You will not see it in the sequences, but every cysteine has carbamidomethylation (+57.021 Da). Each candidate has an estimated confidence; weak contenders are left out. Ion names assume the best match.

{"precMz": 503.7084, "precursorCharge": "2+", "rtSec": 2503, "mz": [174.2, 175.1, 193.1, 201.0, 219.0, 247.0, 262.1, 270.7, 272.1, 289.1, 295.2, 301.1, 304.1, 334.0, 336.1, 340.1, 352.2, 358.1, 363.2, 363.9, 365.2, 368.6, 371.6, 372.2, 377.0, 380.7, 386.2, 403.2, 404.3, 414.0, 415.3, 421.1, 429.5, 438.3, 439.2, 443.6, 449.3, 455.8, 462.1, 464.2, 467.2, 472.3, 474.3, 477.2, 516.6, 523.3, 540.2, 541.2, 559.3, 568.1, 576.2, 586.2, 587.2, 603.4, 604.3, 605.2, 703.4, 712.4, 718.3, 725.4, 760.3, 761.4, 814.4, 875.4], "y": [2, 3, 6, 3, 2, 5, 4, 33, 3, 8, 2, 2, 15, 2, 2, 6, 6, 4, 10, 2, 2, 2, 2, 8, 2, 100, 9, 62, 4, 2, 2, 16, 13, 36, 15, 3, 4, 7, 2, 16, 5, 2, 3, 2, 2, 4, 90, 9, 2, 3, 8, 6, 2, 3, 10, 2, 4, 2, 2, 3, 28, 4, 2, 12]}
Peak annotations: 175.1 = y1, 289.1 = y2, 403.2 = y3, 540.2 = y4, 270.7 = y4(2+), 703.4 = y5, 352.2 = y5(2+), 760.3 = y6, 380.7 = y6(2+), 875.4 = y7, 438.3 = y7(2+), 247.0 = b2, 304.1 = b3, 467.2 = b4, 604.3 = b5, 272.1 = y2-17, 386.2 = y3-17, 586.2 = b5-18, 219.0 = a2, 576.2 = a5, 404.3 = y3 isotope, 541.2 = y4 isotope, 587.2 = b5-18 isotope, 605.2 = b5 isotope, 761.4 = y6 isotope
Putative peptide: MDGYHNNR, near certain, 99%
PTMs: none
Formula: C40H59N15O14S
Monoisotopic mass: 1005.4087 Da
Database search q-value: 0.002
Neutral mass: 1005.402 Da

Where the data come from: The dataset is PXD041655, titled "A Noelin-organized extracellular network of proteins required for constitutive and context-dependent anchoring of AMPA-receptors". Species in the dataset: Mus musculus and Rattus norvegicus. Sample conditions: method: Orbitrap Elite, nanoLC-MS/MS, CID top-10, positive; genotype: wild type; treatment: affinity purification with anti-His-tag antibody. The peptides come from proteins digested with trypsin. For these spectra the fragmentation method was CID. The fragment scans are low resolution (about ±0.5 m/z).